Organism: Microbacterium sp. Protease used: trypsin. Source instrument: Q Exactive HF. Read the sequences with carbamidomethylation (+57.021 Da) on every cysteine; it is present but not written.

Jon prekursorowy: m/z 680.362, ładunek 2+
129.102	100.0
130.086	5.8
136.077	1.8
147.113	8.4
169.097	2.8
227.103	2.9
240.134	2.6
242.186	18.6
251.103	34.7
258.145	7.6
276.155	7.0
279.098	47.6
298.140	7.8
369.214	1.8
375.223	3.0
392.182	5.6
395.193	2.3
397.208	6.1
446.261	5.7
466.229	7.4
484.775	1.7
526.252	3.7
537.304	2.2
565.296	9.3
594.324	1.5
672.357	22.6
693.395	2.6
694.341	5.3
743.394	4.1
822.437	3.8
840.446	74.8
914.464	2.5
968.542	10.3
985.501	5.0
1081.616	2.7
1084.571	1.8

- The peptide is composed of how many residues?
  It contains 12 residues.

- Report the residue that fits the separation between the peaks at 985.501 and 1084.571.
  Spacing 99.070 -> valine (V), residue mass 99.068.

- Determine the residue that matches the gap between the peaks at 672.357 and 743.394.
  Difference 71.037, in line with alanine (A) (residue mass 71.037).

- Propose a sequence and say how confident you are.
  DYLKPAPEAVEK [0.99]

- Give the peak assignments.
  129.102: y1-H2O, 130.086: y1-NH3, 136.077: Imm-Y, 147.113: y1, 169.097: int PA, 227.103: int PE, 242.186: int LK, 251.103: a2, 258.145: y2-H2O, 276.155: y2, 279.098: b2, 298.140: int APE, 375.223: y3, 392.182: b3, 395.193: int PAPE, 397.208: int PEAV, 446.261: y4, 466.229: int PAPEA, 484.775: y9++, 526.252: int PEAVE, 565.296: int PAPEAV, 672.357: y6, 743.394: y7, 822.437: y8-H2O, 840.446: y8, 914.464: b8, 968.542: y9, 985.501: b9, 1081.616: y10, 1084.571: b10

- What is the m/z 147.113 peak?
  The m/z 147.113 peak is y1, meaning the last residue (K), charge 1+.

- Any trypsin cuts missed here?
  Count: 0.

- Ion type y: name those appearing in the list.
  y1, y2, y3, y4, y6, y7, y8, y9 and y10.